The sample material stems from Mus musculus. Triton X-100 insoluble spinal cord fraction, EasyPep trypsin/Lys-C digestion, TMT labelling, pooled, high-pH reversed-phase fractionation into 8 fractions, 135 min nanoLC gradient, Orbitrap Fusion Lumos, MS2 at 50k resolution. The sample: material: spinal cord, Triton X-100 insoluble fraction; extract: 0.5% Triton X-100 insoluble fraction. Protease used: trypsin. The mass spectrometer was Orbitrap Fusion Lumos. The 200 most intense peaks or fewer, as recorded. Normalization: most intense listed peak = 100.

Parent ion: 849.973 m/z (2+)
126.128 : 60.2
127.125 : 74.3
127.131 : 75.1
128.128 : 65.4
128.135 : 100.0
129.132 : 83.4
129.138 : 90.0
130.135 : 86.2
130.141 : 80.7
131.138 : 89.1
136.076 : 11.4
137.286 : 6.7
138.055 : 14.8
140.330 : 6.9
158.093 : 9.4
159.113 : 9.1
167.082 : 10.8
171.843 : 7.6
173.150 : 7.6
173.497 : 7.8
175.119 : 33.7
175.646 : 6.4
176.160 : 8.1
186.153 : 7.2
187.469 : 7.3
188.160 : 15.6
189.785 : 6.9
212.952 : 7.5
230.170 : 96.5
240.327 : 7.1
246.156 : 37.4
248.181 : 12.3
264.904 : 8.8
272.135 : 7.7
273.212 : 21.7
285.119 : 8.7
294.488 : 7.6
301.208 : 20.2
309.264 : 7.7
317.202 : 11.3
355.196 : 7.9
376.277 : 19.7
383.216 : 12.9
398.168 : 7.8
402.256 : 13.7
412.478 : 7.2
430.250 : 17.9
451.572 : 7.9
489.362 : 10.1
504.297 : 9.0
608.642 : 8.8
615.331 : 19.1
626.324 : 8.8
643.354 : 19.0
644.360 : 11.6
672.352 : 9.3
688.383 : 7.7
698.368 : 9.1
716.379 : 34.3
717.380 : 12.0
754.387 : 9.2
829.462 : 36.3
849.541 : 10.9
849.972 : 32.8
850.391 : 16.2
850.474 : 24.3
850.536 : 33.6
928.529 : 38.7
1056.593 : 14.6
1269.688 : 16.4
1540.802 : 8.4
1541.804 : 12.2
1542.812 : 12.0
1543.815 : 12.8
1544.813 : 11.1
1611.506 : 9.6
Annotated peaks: 126.128 [tag reporter]; 127.125 [tag reporter]; 127.131 [tag reporter]; 128.128 [tag reporter]; 128.135 [tag reporter]; 129.132 [tag reporter]; 129.138 [tag reporter]; 130.135 [tag reporter]; 130.141 [tag reporter]; 131.138 [tag reporter]; 158.093 [y1-NH3]; 175.119 [y1]; 230.170 [whole tag]; 272.135 [y2-NH3]; 273.212 [a1]; 301.208 [b1]; 355.196 [PSVA internal]; 402.256 [a2]; 430.250 [b2]; 615.331 [b4]; 626.324 [y6-NH3]; 643.354 [y6]; 644.360 [y6 13C]; 688.383 [a5]; 698.368 [b5-H2O]; 716.379 [b5]; 717.380 [b5 13C]; 754.387 [y7-NH3]; 829.462 [b6]; 849.972 [p(2+)]; 850.474 [p(2+) 13C]; 928.529 [b7]; 1056.593 [b8]; 1269.688 [y12]
Best candidate: (+229.16)-AEGQTLVQPSVANR
Probability correct: 0.99
Next best: none
Chemical formula: C69[13C]4H124N21[15N]O24; Theoretical neutral mass: 1697.9263 Da; Share of listed intensity explained: 74%; Precursor neutral mass: 1697.931 Da